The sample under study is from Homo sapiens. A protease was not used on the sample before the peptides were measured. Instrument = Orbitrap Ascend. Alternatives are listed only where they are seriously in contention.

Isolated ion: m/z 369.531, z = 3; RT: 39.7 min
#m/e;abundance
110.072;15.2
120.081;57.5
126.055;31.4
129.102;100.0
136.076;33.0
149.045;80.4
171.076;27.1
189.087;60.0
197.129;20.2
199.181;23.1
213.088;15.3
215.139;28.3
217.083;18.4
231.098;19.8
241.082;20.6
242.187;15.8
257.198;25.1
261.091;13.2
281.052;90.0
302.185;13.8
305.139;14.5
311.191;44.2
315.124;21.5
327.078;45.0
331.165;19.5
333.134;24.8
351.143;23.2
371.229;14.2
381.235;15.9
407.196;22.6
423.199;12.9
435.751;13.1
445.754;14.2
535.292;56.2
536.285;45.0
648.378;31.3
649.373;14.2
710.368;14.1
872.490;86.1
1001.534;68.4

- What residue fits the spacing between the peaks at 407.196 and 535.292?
  The residue matching the gap of 128.096 is lysine (K), residue mass 128.095.

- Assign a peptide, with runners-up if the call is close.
  SEELIKKEM
Estimated confidence: 99%
Alternative assignments: -

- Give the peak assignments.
  407.196 -> y3 | 535.292 -> y4 | 648.378 -> y5 | 381.235 -> y6++ | 445.754 -> y7++ | 217.083 -> b2 | 261.091 -> y2-H2O | 872.490 -> y7-H2O | 1001.534 -> y8-H2O | 189.087 -> a2

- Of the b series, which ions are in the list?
  b2.

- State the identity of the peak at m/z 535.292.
  The peak at m/z 535.292 is the ion y4, which here means the last 4 residues (KKEM), charge 1+.

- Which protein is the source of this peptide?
  Cell division cycle 5-like protein (CDC5L, Q99459), residues 571 to 579.